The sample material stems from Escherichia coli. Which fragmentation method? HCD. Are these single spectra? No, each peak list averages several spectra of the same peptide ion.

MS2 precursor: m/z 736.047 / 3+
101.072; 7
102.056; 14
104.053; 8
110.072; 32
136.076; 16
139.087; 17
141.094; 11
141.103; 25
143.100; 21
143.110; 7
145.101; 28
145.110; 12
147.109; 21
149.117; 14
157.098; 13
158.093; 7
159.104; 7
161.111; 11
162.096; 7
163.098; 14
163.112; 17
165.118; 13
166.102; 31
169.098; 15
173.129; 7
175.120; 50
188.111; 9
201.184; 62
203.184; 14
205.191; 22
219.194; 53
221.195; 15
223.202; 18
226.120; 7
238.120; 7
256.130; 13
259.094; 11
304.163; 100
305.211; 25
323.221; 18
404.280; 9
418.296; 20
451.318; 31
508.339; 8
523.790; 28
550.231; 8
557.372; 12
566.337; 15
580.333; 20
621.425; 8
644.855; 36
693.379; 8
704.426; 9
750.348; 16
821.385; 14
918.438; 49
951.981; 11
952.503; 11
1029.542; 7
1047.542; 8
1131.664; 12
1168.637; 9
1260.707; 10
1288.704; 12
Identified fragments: 304.163: y2; 175.120: y1; 918.438: y8; 644.855: b9^2; 523.790: b7^2; 305.211: whole tag; 580.333: b8^2; 418.296: b1; 750.348: y6; 102.056: immonium E; 821.385: y7; 256.130: internal PAS; 1288.704: b9; 557.372: b2-NH3; 1260.707: a9; 550.231: y4; 104.053: immonium M; 693.379: b10^2; 238.120: internal PAS-H2O; 1029.542: b7-NH3; 158.093: y1-NH3
Match: (itraq8)-LRPC(cam)TGGIEPASIMDER 99%
Mods: an iTRAQ 8-plex tag on the N-terminus and carbamidomethylation on C4
Calculated monoisotopic mass: 2205.1189 Da
Cleavages seen: 9 of 16
Protein: 2-iminoacetate synthase (thiH, P30140)
Residues: 262-278
Residues the ladder does not order: R2-G7, S12-I13, M14-D15